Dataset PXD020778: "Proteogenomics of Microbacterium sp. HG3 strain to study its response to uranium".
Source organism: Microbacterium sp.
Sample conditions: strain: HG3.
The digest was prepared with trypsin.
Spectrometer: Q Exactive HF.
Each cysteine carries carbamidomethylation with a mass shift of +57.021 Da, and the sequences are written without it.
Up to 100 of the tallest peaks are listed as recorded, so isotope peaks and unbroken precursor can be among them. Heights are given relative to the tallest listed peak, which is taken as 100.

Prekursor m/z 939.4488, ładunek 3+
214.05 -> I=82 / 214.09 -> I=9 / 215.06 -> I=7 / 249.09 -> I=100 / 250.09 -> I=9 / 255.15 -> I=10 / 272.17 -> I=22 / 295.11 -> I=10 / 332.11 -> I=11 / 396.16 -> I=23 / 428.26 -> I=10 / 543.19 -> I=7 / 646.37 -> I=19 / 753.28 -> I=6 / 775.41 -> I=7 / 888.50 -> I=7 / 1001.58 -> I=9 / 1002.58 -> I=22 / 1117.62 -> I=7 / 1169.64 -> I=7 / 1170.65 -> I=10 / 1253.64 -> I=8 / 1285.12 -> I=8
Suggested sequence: TM(ox)FM(ox)DLETLEWRDDILEAFGVPR
Confidence: 90%
Calculated mass: 2815.3197 Da; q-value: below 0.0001; Protein: Glycerol kinase GlpK (glpK, A0ACD4B1M4); Residues: 191-213; Precursor neutral mass: 2815.325 Da; Order not fixed by the main ion series: T1-M2, D5-D14, A18-F19, G20-V21, P22-R23
Peak annotations: 249.09 b2+; 396.16 b3+; 272.17 y2+; 646.37 y6+; 255.15 y2-NH3+; 295.11 int. M(ox)F; 428.26 y4+; 250.09 b2+ iso1; 1001.58 y9+; 775.41 y7+; 888.50 y8+; 543.19 b4+; 753.28 b6-H2O+